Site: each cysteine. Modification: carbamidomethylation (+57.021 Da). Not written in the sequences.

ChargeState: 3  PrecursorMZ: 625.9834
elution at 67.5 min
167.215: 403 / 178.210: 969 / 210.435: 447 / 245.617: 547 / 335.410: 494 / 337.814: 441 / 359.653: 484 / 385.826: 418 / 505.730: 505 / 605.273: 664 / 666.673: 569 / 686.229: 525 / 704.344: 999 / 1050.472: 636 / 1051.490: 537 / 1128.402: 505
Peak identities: 605.27 [y5], 704.34 [y6], 1050.47 [y9]
Assignment: ADSIVAGIVSCVVEDDVK - about even, 60%

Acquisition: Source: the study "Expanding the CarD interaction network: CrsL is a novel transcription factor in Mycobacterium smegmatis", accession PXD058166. The biological material was derived from Mycolicibacterium smegmatis. The sample: material: cells; genotype: wild type (untagged); time: stationary phase (24 h); medium: Middlebrook 7H9 with 0.2% glycerol and 0.05% Tween 80; extract: anti-FLAG immunoprecipitation eluate. Proteins were digested with trypsin. Instrument: Orbitrap Fusion Lumos, HCD.